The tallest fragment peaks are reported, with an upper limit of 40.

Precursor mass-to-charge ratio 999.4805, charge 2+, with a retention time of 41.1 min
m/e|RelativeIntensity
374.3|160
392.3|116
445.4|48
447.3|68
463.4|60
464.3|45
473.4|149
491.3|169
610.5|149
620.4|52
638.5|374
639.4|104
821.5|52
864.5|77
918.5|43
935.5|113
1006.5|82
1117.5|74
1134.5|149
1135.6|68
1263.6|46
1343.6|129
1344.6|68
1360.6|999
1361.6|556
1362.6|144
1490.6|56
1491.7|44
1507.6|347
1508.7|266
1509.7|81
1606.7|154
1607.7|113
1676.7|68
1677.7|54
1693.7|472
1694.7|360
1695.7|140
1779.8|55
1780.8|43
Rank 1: (itraq8)-SVFPEQANNNEW(diox)AR (prob. 85%)
Modifications: an iTRAQ 8-plex tag on the N-terminus and dioxidation on W12
Molecular formula: C79[13C]7H128N25[15N]O29
Precursor error: -4.1 ppm
Observed mass: 1996.946 Da
Residues whose order the peaks leave open: P4-E5, N9-R14
Annotated peaks:
821.5,y6
935.5,y7
1006.5,y8
1134.5,y9
1360.6,y11
1507.6,y12
1606.7,y13
392.3,b1
491.3,b2
638.5,b3
864.5,b5
447.3,y3-NH3
918.5,y7-NH3
1117.5,y9-NH3
1343.6,y11-NH3
1490.6,y12-NH3
473.4,b2-H2O
620.4,b3-H2O
463.4,a2
610.5,a3
639.4,b3 isotope
1135.6,y9 isotope
1344.6,y11-NH3 isotope
1361.6,y11 isotope
1491.7,y12-NH3 isotope
1508.7,y12 isotope
1607.7,y13 isotope

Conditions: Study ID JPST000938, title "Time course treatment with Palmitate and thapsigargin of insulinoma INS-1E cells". The sample was prepared from Rattus rattus. Sample conditions: material: INS-1E insulinoma cells; strain: INS-1E. Digestion of the proteins employed trypsin. Instrument: LTQ Orbitrap Velos, CID. Expect fragment mass errors of up to 0.5 m/z.